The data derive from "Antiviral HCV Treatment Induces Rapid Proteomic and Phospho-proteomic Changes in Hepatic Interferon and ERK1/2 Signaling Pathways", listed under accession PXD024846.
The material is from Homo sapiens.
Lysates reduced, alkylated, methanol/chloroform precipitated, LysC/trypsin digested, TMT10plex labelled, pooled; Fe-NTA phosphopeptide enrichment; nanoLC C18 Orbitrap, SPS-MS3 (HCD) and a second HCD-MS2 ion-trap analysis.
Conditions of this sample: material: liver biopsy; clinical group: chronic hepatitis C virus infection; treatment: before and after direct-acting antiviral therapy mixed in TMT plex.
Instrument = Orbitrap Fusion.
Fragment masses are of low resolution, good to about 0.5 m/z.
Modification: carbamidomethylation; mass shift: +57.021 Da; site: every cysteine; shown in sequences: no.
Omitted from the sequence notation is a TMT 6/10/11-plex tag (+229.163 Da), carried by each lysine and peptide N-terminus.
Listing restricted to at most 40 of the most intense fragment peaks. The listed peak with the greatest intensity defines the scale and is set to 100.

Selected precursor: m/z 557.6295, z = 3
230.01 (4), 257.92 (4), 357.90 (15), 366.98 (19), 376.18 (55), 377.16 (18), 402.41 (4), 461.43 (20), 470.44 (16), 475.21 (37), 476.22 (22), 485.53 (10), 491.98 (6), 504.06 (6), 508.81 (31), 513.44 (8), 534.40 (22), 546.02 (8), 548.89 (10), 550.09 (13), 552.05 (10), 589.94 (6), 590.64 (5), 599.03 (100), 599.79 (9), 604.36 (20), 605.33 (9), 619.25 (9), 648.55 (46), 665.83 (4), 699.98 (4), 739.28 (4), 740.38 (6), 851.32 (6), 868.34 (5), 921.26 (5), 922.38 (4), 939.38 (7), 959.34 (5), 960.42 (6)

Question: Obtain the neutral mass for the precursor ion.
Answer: 1669.867 Da, calculated as (m/z − 1.00728) × 3.

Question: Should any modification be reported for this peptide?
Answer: Yes. Modification entry: phosphorylation on S3.

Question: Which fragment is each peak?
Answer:
376.18  y1
377.16  y1 iso1
402.41  y5²⁺
461.43  b7-H2O²⁺
470.44  b7²⁺
475.21  y2
485.53  b8-H3PO4²⁺
534.40  b8²⁺
550.09  b9-H3PO4²⁺ or b3-NH3
589.94  b9-H2O²⁺
599.03  b9²⁺
604.36  y3
605.33  y3 iso1
648.55  b10²⁺
868.34  b6
939.38  b7

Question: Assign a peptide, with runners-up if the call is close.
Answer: GLS(ph)VDSAQEVK
Conf.: high, 90%
Lower-ranked matches: GLSVDS(ph)AQEVK (very low, 10%)
The doubt is over which residue is modified.

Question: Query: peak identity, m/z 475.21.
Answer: It is y2 at m/z 475.21: the last 2 residues (VK), charge 1+.

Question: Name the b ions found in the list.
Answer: b6, b7, b8, b9 and b10.

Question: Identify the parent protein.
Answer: Transformation/transcription domain-associated protein (TRRAP, Q9Y4A5), residues 2049 to 2059.